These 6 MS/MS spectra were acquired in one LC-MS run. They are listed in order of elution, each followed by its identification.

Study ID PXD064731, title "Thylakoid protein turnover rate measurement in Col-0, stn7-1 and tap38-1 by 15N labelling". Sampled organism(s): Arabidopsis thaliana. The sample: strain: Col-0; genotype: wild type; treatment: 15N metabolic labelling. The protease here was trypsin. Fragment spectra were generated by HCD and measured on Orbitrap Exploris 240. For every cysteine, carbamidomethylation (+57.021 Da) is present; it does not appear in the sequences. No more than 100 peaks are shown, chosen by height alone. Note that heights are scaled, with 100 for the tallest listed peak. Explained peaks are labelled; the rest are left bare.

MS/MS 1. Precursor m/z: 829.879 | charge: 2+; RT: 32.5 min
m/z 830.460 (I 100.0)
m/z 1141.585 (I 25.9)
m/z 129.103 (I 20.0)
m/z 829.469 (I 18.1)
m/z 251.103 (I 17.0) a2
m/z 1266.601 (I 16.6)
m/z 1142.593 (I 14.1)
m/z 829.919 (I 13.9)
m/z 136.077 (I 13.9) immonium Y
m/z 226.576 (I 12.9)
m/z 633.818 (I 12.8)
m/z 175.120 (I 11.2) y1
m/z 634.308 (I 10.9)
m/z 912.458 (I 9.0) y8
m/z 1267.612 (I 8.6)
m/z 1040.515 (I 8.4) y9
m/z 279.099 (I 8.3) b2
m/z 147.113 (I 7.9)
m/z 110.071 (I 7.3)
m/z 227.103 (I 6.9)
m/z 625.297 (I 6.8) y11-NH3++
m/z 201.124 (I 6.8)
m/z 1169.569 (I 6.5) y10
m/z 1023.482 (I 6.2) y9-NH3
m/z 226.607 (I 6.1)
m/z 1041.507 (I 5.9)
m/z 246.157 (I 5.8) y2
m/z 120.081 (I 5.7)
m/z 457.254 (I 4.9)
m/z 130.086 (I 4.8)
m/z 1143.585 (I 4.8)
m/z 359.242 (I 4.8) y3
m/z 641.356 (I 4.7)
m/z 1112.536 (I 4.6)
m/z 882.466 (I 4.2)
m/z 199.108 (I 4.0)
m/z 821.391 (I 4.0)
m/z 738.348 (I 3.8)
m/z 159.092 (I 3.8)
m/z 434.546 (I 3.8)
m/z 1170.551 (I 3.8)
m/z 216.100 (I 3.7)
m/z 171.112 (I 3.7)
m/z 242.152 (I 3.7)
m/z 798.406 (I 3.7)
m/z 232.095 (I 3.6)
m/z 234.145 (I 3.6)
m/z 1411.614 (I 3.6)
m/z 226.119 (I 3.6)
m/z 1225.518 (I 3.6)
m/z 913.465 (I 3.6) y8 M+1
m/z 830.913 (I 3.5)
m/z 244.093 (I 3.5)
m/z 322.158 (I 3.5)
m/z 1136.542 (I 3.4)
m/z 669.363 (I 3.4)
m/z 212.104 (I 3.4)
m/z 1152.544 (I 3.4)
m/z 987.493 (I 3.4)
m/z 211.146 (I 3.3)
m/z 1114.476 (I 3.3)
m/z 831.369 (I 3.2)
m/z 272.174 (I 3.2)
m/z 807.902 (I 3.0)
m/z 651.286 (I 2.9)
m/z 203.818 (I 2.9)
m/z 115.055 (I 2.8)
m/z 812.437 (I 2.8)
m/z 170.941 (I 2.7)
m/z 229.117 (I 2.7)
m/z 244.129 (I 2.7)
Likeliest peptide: DYNPEQNED[Dehydrated]NVLAR, probability 0.85
Modifications: dehydration on D9
Theoretical neutral mass: 1657.7332 Da
Neutral mass: 1657.743 Da

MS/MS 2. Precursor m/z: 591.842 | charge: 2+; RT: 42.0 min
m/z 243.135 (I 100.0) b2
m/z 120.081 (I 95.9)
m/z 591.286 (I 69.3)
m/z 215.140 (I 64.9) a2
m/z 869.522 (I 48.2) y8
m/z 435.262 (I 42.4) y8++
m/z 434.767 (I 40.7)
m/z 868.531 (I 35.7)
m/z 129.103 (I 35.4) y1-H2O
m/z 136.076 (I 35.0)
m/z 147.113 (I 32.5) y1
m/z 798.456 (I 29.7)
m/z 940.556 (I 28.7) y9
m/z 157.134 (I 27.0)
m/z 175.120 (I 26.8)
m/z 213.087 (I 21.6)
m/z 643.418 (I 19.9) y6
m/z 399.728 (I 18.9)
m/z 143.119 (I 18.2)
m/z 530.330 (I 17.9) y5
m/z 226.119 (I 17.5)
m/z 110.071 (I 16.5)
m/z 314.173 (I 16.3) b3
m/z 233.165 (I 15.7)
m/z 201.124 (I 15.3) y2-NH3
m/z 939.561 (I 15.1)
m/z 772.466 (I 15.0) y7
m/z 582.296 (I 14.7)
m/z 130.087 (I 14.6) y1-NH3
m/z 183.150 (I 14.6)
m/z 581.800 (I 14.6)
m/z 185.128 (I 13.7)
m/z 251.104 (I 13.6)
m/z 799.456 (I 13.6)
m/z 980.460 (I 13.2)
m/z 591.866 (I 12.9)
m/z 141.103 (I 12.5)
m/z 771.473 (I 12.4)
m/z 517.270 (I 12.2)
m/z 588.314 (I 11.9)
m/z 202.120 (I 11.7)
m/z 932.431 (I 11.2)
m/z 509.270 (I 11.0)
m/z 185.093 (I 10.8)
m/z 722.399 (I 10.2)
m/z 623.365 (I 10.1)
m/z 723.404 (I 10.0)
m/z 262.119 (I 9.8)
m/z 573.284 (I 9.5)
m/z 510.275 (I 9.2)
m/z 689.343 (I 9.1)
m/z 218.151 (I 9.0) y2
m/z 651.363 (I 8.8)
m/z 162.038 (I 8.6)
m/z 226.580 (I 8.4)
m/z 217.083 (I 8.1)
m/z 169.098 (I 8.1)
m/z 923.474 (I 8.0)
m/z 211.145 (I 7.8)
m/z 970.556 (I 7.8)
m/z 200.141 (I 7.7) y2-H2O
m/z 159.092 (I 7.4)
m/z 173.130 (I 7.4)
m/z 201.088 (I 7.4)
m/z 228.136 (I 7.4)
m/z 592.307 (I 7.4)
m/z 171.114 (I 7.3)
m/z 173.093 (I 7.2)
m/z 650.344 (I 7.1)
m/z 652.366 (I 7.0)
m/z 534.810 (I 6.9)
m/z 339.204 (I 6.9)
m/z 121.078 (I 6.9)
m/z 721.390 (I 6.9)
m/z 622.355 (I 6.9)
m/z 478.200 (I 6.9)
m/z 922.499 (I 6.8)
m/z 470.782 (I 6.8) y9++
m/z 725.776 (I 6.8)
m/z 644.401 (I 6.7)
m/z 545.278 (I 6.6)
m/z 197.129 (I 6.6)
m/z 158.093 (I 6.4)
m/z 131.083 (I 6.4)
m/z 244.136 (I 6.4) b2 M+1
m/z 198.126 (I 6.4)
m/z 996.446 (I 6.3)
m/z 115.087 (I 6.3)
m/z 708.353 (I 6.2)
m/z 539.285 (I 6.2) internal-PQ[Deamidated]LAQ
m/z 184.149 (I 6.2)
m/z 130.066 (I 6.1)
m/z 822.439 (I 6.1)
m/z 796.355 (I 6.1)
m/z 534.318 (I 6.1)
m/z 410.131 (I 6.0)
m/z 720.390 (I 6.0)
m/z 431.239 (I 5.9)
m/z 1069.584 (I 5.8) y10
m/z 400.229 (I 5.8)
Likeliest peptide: LEAPQ[Deamidated]LAQIAK, probability 0.90; else LEAPQLAQIAK with an M+1 precursor, probability 0.05
The extra dalton could be deamidation or an isotope peak.
Modifications: deamidation on Q5
Theoretical neutral mass: 1181.6656 Da
Species: Arabidopsis thaliana
Neutral mass: 1181.669 Da

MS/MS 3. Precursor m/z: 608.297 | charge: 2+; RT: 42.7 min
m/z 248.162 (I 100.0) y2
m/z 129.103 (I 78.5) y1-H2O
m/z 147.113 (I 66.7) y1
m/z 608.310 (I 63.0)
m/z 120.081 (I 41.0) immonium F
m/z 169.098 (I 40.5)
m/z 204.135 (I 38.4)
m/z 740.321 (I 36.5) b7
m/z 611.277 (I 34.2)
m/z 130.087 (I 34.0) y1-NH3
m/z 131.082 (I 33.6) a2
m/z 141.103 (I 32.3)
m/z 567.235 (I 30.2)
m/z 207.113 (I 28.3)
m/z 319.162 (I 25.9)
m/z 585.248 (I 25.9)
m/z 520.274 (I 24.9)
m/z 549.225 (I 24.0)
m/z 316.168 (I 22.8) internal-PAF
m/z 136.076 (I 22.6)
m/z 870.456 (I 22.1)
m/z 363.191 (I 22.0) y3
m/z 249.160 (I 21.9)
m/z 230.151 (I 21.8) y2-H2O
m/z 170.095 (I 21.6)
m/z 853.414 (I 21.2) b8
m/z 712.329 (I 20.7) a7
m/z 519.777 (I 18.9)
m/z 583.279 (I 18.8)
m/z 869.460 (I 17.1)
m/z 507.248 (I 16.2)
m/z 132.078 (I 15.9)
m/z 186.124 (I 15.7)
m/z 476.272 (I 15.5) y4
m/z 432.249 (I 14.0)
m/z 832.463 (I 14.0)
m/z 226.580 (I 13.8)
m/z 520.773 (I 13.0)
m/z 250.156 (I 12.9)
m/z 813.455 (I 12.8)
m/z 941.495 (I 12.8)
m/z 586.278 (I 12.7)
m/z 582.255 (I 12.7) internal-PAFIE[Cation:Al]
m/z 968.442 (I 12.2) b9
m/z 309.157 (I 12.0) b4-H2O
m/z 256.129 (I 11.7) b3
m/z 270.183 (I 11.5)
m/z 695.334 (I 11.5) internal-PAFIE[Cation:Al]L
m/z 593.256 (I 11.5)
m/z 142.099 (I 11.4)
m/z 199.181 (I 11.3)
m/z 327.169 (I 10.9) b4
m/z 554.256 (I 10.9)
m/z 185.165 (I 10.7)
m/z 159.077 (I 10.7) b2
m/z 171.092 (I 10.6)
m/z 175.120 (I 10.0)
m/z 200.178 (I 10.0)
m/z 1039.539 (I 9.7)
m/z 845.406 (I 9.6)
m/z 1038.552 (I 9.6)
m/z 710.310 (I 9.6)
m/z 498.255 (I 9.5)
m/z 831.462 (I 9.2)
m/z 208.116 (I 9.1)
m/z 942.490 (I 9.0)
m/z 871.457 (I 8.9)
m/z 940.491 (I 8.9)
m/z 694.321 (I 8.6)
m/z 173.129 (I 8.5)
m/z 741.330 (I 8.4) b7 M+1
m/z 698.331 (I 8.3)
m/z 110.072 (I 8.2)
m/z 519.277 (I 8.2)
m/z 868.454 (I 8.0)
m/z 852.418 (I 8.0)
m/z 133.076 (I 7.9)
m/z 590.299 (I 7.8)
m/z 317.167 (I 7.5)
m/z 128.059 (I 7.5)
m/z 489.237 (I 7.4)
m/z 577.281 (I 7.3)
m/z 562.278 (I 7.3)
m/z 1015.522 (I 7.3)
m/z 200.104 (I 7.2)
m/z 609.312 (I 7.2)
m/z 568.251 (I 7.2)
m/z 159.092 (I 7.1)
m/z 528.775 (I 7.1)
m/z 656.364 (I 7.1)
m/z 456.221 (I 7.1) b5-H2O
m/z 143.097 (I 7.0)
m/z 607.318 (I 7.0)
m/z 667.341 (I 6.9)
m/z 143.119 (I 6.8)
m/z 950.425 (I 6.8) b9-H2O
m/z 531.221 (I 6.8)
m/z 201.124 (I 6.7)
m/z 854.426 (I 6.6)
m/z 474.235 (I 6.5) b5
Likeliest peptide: SAPAFIELDTK plus an aluminium ion in place of three protons (+23.958 Da), site not determined, probability 0.90
Species: Arabidopsis thaliana
Neutral mass: 1214.579 Da

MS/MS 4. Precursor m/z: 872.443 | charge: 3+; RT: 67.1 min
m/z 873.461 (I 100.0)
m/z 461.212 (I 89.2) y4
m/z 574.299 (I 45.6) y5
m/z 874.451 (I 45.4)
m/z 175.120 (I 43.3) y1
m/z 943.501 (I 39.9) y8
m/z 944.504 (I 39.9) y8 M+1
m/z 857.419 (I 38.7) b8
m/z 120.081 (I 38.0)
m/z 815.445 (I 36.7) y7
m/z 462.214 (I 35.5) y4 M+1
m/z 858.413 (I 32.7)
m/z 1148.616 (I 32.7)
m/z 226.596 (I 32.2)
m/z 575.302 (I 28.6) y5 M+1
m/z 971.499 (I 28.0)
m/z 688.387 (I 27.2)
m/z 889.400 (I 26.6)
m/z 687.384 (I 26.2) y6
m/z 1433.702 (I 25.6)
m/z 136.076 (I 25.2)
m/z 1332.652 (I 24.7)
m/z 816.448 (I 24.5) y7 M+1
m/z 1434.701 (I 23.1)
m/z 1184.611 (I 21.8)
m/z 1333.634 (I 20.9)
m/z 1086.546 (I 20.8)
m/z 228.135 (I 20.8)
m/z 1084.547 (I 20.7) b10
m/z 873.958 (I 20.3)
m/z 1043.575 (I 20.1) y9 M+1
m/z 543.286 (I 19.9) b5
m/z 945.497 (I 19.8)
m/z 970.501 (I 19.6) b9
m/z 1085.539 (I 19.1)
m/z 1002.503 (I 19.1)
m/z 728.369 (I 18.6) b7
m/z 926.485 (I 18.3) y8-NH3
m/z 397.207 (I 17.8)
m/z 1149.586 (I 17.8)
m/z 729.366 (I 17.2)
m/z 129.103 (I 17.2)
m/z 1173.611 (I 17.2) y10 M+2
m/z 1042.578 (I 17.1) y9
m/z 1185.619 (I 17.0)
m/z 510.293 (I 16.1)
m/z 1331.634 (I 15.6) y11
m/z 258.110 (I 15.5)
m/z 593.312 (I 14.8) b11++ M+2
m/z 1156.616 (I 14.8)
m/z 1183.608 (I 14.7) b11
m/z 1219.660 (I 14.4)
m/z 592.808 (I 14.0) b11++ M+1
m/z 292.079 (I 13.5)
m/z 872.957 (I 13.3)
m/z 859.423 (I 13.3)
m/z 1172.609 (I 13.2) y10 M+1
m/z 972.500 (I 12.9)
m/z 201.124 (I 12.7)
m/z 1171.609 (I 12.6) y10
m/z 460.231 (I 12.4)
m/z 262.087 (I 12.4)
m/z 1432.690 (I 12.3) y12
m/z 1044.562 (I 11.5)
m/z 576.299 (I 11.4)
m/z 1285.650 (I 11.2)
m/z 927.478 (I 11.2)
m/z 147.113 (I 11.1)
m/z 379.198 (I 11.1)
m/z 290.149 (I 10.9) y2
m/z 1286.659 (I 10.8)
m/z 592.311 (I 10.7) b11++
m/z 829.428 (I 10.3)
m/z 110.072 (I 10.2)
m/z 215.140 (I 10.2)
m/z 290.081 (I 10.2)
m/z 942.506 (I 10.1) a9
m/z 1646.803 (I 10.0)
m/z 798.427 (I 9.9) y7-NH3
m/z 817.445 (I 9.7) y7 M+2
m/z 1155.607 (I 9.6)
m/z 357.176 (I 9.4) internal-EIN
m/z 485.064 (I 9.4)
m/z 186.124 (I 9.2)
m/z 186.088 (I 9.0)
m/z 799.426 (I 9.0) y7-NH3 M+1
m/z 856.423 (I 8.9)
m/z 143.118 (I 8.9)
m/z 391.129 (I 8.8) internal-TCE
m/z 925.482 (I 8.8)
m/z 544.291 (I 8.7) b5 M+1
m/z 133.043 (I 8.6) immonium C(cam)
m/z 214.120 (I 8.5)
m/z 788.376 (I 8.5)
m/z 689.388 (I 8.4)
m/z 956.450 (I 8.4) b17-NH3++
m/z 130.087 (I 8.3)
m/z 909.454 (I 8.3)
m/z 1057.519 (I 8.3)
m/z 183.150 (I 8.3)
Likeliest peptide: GRDTLGQEINVTCEVQQLLGNN[Deamidated]R, probability 0.98
Modifications: deamidation on N22
Theoretical neutral mass: 2614.2769 Da
Species: Arabidopsis thaliana
Neutral mass: 2614.307 Da

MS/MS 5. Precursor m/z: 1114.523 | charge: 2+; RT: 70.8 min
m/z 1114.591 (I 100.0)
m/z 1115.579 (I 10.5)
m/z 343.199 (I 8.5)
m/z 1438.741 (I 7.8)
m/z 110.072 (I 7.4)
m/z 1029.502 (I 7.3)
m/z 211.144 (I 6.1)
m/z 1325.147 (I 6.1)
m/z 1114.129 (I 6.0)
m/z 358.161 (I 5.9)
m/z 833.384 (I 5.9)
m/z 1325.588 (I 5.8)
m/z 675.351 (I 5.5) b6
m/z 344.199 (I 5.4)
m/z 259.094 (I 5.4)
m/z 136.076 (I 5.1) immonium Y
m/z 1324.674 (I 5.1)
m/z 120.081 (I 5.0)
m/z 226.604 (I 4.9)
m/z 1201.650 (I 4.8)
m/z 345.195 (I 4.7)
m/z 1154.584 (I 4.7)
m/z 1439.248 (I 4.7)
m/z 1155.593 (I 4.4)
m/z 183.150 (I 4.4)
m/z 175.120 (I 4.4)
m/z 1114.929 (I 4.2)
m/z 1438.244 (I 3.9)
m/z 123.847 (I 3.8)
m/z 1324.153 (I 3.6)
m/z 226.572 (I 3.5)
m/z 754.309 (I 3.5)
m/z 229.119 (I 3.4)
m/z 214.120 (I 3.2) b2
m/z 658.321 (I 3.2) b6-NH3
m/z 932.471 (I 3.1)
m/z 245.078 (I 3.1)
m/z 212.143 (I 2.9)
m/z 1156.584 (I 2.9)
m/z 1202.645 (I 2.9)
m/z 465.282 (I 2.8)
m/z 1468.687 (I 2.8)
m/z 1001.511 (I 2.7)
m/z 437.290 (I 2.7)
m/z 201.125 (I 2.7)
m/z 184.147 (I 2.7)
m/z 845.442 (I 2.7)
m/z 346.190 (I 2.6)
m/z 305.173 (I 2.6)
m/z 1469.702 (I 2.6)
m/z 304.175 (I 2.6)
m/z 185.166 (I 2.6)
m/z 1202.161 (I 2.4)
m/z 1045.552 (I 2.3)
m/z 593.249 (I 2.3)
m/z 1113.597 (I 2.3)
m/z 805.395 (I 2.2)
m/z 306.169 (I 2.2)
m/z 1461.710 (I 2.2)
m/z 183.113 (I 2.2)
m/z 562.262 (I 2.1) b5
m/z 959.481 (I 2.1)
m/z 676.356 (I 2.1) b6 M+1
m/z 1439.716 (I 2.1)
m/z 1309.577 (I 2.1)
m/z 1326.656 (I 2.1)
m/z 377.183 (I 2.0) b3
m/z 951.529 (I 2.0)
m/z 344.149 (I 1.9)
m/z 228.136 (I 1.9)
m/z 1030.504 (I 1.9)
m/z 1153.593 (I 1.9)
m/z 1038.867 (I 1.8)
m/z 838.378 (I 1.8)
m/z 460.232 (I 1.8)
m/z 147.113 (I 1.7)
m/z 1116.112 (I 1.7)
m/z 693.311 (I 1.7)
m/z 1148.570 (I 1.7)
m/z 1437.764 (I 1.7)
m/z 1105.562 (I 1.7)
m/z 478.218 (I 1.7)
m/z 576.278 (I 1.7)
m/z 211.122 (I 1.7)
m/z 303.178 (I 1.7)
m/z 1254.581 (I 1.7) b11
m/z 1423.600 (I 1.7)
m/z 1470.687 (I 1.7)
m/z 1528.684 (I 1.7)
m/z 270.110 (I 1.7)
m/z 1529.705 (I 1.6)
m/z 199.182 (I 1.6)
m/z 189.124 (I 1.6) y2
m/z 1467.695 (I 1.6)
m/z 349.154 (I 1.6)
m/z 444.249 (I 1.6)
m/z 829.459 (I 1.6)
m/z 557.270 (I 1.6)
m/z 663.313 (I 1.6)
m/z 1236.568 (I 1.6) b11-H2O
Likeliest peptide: VNYANISTNNYALDEVEEVA, probability 0.90
Modifications: none
Theoretical neutral mass: 2227.0281 Da
Neutral mass: 2227.031 Da
Peptide ends: one end was not made by the enzyme

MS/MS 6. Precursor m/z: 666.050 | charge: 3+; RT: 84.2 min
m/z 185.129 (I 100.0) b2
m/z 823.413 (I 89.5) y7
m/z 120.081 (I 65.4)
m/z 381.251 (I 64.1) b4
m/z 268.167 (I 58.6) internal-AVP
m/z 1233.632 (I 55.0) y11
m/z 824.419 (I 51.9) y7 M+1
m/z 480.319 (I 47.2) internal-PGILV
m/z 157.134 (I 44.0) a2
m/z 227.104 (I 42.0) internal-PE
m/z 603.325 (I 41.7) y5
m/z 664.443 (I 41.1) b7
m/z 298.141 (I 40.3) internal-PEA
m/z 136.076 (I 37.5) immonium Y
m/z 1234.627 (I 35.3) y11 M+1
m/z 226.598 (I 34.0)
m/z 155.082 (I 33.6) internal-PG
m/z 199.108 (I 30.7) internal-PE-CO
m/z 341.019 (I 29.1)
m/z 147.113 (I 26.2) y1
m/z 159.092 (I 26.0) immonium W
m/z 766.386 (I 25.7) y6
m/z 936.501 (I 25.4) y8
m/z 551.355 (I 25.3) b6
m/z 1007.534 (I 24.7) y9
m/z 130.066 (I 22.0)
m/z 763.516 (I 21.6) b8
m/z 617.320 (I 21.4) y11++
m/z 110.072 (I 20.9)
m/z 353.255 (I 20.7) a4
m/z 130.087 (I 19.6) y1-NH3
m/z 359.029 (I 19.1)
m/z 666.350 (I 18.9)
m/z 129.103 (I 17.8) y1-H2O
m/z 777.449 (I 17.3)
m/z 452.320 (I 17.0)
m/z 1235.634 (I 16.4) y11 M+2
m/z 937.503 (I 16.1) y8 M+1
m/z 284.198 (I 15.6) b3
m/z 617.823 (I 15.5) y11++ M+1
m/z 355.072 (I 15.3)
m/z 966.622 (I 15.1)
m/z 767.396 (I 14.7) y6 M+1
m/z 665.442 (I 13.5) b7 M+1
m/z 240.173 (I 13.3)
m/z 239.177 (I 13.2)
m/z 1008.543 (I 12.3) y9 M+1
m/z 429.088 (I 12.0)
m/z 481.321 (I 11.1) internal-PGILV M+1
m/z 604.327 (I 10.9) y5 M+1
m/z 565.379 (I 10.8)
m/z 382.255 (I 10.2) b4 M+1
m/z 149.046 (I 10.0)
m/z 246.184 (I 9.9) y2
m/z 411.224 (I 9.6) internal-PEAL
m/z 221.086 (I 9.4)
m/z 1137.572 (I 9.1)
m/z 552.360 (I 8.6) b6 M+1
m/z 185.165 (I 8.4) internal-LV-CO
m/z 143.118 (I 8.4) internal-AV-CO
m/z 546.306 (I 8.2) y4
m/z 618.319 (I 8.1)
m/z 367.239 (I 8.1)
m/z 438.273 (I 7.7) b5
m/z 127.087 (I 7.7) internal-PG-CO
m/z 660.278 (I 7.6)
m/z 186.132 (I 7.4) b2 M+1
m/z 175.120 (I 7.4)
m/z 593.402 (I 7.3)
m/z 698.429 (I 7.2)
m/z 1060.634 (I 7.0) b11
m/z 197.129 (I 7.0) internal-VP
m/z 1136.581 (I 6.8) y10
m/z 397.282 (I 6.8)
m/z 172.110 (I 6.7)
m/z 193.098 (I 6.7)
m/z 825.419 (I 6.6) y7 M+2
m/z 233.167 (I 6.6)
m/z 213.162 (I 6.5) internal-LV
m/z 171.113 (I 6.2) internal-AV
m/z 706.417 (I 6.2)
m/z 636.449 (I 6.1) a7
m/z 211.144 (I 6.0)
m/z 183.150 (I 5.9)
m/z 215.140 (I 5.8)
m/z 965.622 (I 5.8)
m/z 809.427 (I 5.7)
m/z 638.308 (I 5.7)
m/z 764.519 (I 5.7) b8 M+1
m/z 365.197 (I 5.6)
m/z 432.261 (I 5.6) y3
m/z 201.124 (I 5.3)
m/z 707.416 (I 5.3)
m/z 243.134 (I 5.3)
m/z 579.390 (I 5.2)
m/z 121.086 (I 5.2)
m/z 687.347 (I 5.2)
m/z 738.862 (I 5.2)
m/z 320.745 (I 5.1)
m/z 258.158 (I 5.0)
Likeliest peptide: LAVPGILVPEALGYGNWVK, probability 0.99
Modifications: none
Theoretical neutral mass: 1995.1193 Da
Species: Arabidopsis thaliana
Neutral mass: 1995.128 Da
Peptide ends: one end was not made by the enzyme